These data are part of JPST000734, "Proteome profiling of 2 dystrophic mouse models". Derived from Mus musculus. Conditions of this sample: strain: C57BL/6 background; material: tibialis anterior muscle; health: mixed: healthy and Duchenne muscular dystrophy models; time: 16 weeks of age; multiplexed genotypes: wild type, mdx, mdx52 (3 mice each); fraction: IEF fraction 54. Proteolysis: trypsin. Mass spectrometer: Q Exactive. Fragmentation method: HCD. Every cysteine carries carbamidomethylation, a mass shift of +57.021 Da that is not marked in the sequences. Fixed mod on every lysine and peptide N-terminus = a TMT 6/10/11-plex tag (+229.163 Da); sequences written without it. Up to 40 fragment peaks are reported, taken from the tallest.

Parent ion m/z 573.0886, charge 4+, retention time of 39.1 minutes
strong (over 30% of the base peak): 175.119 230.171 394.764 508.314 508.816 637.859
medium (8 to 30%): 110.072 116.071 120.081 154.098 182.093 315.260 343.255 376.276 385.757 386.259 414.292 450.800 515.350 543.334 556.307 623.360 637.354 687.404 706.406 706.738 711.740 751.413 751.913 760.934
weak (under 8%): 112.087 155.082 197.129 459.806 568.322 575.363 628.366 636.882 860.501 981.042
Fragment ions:
ion	m/z
y1 +R	175.119
y6++	508.816
y8++ +EE	637.859
b1 +I	343.255
b2 +A	414.292
b3 +E	543.334
b4++ +K	450.800
b5++ +D	508.314
b7++ +EE	637.354
y2-NH3	515.350
a1	315.260
imm. R-NH3	112.087
intact tag	230.171
Candidate: IAEKDEEIEQ[Deamidated]LKR
Est. probability: 90%
Other possibilities: none
Molecular formula: C92[13C]12H176N21[15N]3O32 | Share of listed intensity explained: 53% | Bonds covered: 7 of 12 | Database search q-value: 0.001 | Protein: Myosin-3 (Myh3, P13541) | Residues: 1577-1589 | Neutral mass: 2288.325 Da